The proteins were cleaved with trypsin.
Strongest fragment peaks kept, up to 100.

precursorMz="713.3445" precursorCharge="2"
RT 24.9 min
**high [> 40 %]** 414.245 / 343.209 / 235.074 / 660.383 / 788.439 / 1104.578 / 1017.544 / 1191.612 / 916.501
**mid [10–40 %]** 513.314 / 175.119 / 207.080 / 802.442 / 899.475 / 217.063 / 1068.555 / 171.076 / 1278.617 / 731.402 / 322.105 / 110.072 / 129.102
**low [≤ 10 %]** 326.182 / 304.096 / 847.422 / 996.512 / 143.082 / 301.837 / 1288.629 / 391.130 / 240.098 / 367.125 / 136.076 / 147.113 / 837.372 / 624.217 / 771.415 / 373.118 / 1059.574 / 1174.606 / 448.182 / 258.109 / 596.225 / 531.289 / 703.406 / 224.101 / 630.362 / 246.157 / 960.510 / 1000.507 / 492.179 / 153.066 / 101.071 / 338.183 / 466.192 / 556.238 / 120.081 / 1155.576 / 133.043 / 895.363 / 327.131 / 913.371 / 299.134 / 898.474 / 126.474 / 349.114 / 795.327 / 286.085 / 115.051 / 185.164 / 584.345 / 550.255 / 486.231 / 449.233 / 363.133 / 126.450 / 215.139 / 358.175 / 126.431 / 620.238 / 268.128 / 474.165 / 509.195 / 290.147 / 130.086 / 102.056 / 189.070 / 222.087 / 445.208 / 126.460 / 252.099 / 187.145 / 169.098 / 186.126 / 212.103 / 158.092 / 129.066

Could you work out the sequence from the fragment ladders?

Converting the precursor at m/z 713.3445 (2+) to neutral mass gives 1424.674 Da.

y series, read from the C-terminus, beginning at water plus a proton (19.018):
y1 175.119: +156.101 = R
y2 246.157: +71.038 = A
y3 343.209: +97.052 = P
y4 414.245: +71.036 = A
y5 513.314: +99.069 = V
y6 660.383: +147.069 = F
y7 788.439: +128.056 = Q
y8 916.501: +128.062 = Q
y9 1017.544: +101.043 = T
y10 1104.578: +87.034 = S
y11 1191.612: +87.034 = S
Remaining mass between the last y ion and MH+: 234.07 = a gap that fits M(+15.99) + S (order open)

Here is the b series, read from the N-terminus and starting from a proton (1.007):
b2 235.074: +234.067 = a gap that fits M(+15.99) + S (order open)
b3 322.105: +87.031 = S
b? 913.371: +591.266 = an unassigned stretch

So far the sequence reads (234.067 Da)SSTQQFVAPAR, with masses in place of the unread parts.

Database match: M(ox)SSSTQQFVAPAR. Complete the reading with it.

- M(ox)S: calculated 234.067, observed 234.067
Peptide mass: 1424.672 Da (calculated).

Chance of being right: 99%
Peak labels:
  414.245 y4
  343.209 y3
  235.074 b2
  660.383 y6
  788.439 y7
  1104.578 y10
  1017.544 y9
  1191.612 y11
  916.501 y8
  513.314 y5
  175.119 y1
  207.080 a2
  899.475 y8-NH3
  217.063 b2-H2O
  171.076 b2-CH4SO
  322.105 b3
  326.182 y3-NH3
  304.096 b3-H2O
  391.130 b4-H2O
  771.415 y7-NH3
  258.109 b3-CH4SO
  246.157 y2
  492.179 b5-H2O
  101.071 immonium Q
  120.081 immonium F
  895.363 b8-H2O
  913.371 b8
  620.238 b6-H2O
  169.098 internal AP
  158.092 y1-NH3